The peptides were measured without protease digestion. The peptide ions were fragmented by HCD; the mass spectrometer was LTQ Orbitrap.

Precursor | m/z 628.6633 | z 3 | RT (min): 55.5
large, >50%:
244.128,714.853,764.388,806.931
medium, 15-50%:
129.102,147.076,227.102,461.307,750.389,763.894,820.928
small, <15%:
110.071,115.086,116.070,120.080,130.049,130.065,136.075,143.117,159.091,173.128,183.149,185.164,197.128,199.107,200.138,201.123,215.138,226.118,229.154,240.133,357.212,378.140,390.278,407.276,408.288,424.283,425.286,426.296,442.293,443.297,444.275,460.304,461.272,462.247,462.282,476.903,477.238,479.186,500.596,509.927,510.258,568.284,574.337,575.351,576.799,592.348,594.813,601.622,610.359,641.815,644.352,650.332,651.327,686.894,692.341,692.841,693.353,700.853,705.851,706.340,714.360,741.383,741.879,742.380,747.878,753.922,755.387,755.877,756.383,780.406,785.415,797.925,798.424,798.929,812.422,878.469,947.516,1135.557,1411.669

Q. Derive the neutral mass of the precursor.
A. Evaluating 3 × (m/z − 1.00728) gives 1882.968 Da.

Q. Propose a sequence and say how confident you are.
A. (pyro)-QEHTYRVVRFEVIPQ (0.99)

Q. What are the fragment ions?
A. 110.071 [H immonium]; 120.080 [F immonium]; 130.049 [y1-17]; 136.075 [Y immonium]; 147.076 [y1]; 226.118 [y2-18]; 227.102 [y2-17]; 244.128 [y2]; 357.212 [y3]; 378.140 [b3]; 479.186 [b4]; 568.284 [b9-17^2]; 576.799 [b9^2]; 641.815 [b10-17^2]; 650.332 [b10^2]; 705.851 [b11-18^2]; 706.340 [b11-17^2]; 714.853 [b11^2]; 753.922 [y12^2]; 755.387 [b12-18^2]; 755.877 [b12-17^2]; 756.383 [b12-17^2 M+1]; 764.388 [b12^2]; 812.422 [b13-17^2]; 820.928 [b13^2]; 1135.557 [b9-17]; 1411.669 [b11-17]

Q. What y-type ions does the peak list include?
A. y1, y2, y3 and y12.

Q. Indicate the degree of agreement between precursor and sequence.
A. That is an error of -0.5 ppm, since the calculated m/z is 628.6636.

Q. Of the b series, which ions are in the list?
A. b3, b4, b9, b10, b11, b12 and b13.